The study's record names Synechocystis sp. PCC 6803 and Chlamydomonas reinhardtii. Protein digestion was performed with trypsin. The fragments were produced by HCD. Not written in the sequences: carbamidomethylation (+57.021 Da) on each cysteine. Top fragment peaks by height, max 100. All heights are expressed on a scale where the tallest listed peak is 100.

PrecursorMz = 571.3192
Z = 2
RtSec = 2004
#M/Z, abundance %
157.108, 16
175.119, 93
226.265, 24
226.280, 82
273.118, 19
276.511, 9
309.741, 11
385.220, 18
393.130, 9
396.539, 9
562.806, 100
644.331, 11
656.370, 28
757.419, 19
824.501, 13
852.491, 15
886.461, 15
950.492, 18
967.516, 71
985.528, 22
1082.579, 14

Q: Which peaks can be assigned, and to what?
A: y1+ 175.119, y6+ 644.331, y7+ 757.419, y8+ 886.461, y9+ 985.528, b3+ 385.220, b6+ 656.370, b8+ 852.491, b9+ 967.516, y1-H2O+ 157.108, y2-NH3+ 273.118, b9-NH3+ 950.492, a8+ 824.501, parent-NH3++ 562.806

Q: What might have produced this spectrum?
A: RVEITGPVDR
Conf.: very high, 99%